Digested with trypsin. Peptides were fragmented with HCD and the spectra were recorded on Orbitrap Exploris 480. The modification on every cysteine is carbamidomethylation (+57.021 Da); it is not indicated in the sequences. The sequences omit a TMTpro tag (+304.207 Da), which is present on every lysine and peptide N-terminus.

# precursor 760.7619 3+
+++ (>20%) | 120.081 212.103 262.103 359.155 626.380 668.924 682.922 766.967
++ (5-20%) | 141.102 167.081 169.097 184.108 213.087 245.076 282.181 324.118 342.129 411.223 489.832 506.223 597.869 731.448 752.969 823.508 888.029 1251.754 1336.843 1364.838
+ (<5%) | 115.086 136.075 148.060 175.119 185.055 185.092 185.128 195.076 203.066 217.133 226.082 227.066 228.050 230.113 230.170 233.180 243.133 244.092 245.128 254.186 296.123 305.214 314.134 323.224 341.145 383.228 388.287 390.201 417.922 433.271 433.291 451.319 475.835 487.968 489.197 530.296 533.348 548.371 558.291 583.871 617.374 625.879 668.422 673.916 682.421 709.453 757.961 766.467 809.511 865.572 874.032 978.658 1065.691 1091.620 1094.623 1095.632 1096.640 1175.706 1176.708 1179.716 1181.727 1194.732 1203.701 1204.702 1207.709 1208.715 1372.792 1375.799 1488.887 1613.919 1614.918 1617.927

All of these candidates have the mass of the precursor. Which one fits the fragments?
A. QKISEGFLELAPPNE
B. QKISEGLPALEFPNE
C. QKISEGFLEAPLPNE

Answer: B

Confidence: 99%
Peak assignments: {"682.92": "b7 2+", "359.16": "y3", "766.97": "b9 2+", "626.38": "b6 2+", "120.08": "F immonium", "212.10": "internal PN", "262.10": "y2", "342.13": "y3-NH3", "888.03": "b11 2+", "169.10": "internal PA", "1364.84": "b7", "823.51": "b10 2+", "731.45": "b8 2+", "597.87": "b5 2+", "411.22": "internal PALE", "282.18": "internal LPA", "245.08": "y2-NH3", "506.22": "y4", "489.83": "b3 2+", "184.11": "internal PN-CO", "1251.75": "b6", "141.10": "internal PA-CO", "1336.84": "a7", "243.13": "internal LE", "533.35": "b4 2+", "341.15": "y3-H2O", "978.66": "b3", "433.29": "b2 2+", "305.21": "cleaved tag", "865.57": "b2", "1194.73": "b5", "673.92": "b7-H2O 2+", "433.27": "b1", "217.13": "internal FP-CO", "148.06": "y1", "245.13": "internal FP", "244.09": "y2-H2O", "757.96": "b9-H2O 2+", "558.29": "internal PALEF", "489.20": "y4-NH3", "617.37": "b6-H2O 2+", "1065.69": "b4", "390.20": "internal LEF", "185.13": "internal AL"}